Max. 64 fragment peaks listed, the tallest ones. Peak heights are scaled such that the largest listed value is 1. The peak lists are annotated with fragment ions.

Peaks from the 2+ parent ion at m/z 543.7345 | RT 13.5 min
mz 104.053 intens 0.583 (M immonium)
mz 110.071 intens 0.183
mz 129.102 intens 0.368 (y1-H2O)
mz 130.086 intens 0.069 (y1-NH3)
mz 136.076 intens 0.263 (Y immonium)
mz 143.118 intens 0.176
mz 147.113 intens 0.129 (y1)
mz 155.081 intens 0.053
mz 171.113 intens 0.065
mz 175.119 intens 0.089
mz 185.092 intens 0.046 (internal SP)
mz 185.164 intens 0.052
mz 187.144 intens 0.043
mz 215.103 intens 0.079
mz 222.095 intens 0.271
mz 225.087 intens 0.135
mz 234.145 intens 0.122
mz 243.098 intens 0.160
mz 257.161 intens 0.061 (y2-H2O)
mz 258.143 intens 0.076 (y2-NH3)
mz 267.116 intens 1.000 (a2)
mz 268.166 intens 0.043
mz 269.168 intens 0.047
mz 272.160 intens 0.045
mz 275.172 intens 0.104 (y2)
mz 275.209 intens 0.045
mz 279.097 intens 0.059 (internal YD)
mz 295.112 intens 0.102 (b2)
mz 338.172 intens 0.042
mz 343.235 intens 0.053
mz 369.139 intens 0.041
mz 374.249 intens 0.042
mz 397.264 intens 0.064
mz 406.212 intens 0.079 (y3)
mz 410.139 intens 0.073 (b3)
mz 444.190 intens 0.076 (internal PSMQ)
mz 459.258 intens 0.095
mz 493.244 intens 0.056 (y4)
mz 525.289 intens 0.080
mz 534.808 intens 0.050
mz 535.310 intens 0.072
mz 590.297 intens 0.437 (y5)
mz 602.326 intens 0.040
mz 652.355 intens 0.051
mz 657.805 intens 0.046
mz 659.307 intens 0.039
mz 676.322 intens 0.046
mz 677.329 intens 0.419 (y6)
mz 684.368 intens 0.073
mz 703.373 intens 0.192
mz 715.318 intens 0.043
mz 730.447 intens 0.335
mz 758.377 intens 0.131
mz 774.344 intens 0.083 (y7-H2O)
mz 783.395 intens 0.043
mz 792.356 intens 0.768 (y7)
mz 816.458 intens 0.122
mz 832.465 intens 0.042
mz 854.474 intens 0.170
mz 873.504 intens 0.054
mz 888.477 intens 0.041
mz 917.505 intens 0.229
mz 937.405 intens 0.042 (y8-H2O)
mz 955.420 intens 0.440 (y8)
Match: MYDSPSMQK [firm]
Modified residues: none; Elemental formula: C45H71N11O16S2; Theoretical neutral mass: 1085.4522 Da; Explained intensity: 58%; Bonds covered: 8 of 8; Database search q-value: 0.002; Source protein: Uncharacterized protein (Amuc_0231, B2UMC5); Protein positions: 275-283
Likely co-fragmented peptide: GLTITRPDSK (2+, m/z 544.31): b2 171.113, y2 234.145, b3 272.160, y5 602.326, y6 703.373, y7 816.458, b8 854.474, y8 917.505

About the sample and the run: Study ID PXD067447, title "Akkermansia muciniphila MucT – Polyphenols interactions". Taxon: Akkermansia muciniphila ATCC BAA-835. Sample details: strain: MucT (ATCC BAA-835); material: cells; medium: basal medium; treatment: vehicle control; time: 12 h. The protein sample was treated with trypsin for digestion. How were the spectra acquired? On Orbitrap Exploris 480, using HCD.